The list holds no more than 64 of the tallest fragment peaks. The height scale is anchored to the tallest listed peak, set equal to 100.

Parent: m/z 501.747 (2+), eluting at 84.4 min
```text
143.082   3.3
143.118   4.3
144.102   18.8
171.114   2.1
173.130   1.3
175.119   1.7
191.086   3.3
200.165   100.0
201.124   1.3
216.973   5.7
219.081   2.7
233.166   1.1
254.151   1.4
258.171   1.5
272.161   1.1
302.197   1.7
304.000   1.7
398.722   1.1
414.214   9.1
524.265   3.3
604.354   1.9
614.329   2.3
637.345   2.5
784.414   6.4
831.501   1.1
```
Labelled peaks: 175.119 (y1), 524.265 (y3), 637.345 (y4), 784.414 (y5), 219.081 (b2), 191.086 (a2)
Best hit: SMFIWYR - fairly high
Modifications: none
Elemental formula: C49H67N11O10S
Theoretical neutral mass: 1001.4793 Da
Intensity explained: 11%
Backbone bonds with an ion: 4 of 6
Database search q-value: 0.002
Protein match: 4-aminobutyrate aminotransferase, mitochondrial isoform X1 (abat, A0AC58IH31)
Location: 174-180

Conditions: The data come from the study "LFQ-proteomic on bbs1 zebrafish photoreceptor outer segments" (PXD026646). This one is from Danio rerio. Recorded for this sample: material: photoreceptor outer segments (retina); genotype: bbs1 knockout; time: adult, 5 months; extract: sucrose gradient enriched outer segments. Digestion enzyme: trypsin. Which instrument and fragmentation? Q Exactive HF and HCD.